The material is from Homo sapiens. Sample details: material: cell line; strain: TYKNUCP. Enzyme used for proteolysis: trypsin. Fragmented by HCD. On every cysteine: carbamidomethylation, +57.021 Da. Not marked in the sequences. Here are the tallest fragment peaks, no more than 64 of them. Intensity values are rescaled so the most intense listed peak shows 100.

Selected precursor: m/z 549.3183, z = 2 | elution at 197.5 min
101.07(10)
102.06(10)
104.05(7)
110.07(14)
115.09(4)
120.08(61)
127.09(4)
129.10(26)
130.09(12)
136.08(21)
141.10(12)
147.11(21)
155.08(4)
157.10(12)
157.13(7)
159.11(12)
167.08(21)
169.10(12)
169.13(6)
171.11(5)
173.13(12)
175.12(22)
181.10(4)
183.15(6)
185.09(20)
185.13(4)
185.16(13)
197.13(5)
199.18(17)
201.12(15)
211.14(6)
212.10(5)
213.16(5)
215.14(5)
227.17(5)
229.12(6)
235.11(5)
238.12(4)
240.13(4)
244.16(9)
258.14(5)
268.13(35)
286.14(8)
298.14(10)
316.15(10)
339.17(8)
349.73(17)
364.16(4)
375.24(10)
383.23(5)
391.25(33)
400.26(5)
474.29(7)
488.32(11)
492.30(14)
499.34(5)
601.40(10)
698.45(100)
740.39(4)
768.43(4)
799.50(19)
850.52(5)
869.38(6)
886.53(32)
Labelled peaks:
| m/z | ion |
|---|---|
| 175.12 | y1 |
| 212.10 | b2 |
| 268.13 | internal PST-H2O |
| 286.14 | internal PST |
| 349.73 | y6++ |
| 375.24 | y3 |
| 391.25 | y7-H2O++ |
| 400.26 | y7++ |
| 488.32 | y4 |
| 492.30 | y9++ |
| 601.40 | y5 |
| 698.45 | y6 |
| 799.50 | y7 |
| 886.53 | y8 |
Proposed peptides:
  (carb)-APSTPLLTVR: very strong, 99%
Calculated mass: 1096.6241 Da | Mass error: -1.8 ppm | Cleavages seen: 8 of 9 | Source protein: Eukaryotic translation initiation factor 2A (EIF2A, Q9BY44) | Protein positions: 2-11 | Protein's organism: Homo sapiens | Observed mass: 1096.622 Da